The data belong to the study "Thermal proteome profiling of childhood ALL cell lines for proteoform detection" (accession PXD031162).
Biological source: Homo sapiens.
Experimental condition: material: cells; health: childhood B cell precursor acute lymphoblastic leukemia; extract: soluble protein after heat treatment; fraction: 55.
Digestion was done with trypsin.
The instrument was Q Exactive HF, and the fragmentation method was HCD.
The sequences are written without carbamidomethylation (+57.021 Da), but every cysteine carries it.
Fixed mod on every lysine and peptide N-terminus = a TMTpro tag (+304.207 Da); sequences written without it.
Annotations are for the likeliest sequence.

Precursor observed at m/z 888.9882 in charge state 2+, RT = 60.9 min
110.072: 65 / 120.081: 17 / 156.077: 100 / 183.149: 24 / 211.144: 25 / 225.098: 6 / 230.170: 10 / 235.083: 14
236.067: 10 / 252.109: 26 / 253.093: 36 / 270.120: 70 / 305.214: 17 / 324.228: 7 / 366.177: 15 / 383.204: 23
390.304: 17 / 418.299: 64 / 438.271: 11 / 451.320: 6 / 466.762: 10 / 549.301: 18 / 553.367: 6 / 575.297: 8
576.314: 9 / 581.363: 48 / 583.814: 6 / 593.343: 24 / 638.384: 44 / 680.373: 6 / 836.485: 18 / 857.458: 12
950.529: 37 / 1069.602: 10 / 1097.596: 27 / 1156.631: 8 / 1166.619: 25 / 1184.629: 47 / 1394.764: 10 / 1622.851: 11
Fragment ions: imm H (110.072); imm F (120.081); y1 (156.077); PI-CO internal (183.149); PI internal (211.144); y2-H2O (252.109); y2-NH3 (253.093); y2 (270.120); whole tag (305.214); PII internal (324.228); y3-NH3 (366.177); y3 (383.204); a1 (390.304); b1 (418.299); PIIN internal (438.271); a2 (553.367); y5-NH3 (576.314); b2 (581.363); y5 (593.343); b3 (638.384); y6 (680.373); b5 (836.485); b6 (950.529); a7 (1069.602); b7 (1097.596); a8 (1156.631); b8-H2O (1166.619); b8 (1184.629); b10 (1394.764)
Proposed peptide: LYGPTNFSPIINH
Probability: 0.99
Modifications: only the fixed ones | Error: +4.9 ppm | Matched intensity: 88% | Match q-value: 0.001 | Protein match: Copine-3 (CPNE3, O75131) | Organism: Homo sapiens | Measured neutral mass: 1775.962 Da | Cleavage: one end was not made by the enzyme | Residues the ladder does not order: P4-T5, P9-I10